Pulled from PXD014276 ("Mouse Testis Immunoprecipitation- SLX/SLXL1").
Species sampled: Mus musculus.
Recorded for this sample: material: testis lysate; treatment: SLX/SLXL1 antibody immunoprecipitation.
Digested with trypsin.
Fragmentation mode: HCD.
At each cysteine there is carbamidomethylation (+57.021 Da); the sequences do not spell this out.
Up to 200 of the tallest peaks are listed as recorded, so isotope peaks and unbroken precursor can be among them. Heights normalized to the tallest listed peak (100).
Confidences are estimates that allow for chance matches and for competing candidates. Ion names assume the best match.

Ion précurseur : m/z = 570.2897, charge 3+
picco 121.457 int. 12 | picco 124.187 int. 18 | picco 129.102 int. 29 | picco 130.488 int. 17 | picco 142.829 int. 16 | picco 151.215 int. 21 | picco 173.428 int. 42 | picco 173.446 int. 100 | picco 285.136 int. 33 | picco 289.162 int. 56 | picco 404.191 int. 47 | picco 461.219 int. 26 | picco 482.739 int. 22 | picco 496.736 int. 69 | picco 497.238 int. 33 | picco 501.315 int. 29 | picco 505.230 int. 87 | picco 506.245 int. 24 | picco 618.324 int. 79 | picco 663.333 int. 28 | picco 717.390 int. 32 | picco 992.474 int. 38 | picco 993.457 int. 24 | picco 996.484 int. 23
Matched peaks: 289.16 [y3 +GGR] | 404.19 [y4 +N(+0.98)] | 505.23 [y5 +T] | 618.32 [y6 +I] | 717.39 [y7 +V] | 285.14 [b2 +FH] | 663.33 [b5 +QLH] | 461.22 [b8++ +GSN] | 992.47 [b9 +A] | 496.74 [b9++] | 497.24 [b9++ isotope]
Matches:
1) FHQLHGSNAVITN(+0.98)GGR [99%]
Mods: deamidation on N13
Formula: C73H113N25O23
Mass error: +1.8 ppm
Explained intensity: 58%
Source protein: Neuralized-like protein 4 (Neurl4, Q5NCX5)
Taxon: Mus musculus
Residues whose order the peaks leave open: F1-H2, Q3-H5, G6-N8, G14-R16